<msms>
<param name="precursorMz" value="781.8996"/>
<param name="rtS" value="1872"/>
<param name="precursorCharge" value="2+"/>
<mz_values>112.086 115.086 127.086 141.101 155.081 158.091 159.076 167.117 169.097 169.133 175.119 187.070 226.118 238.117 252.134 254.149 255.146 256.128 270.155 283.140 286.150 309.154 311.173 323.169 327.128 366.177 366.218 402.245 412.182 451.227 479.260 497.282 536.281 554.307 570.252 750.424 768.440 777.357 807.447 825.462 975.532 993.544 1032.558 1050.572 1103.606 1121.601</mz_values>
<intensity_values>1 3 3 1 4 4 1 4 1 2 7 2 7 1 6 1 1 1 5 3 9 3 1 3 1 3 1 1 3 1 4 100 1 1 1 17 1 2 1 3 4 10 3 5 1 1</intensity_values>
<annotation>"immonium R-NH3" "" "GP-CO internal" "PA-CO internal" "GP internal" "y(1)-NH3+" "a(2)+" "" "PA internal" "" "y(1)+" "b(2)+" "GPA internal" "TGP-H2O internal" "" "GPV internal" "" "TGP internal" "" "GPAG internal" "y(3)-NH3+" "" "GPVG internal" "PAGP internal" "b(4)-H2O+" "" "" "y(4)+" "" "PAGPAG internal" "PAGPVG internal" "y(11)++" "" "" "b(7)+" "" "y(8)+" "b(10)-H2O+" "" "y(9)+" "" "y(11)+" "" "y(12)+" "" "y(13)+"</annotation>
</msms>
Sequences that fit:
- GETGPAGPAGPVGP(+15.99)VGAR - outside chance
- GETGPAGPAGP(+15.99)VGPVGAR - outside chance
Neutral mass: 1561.785 Da

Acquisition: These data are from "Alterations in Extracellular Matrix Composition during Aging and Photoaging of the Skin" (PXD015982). The sample comes from Homo sapiens. The peptides result from digestion with trypsin. Data were collected on LTQ Orbitrap Velos.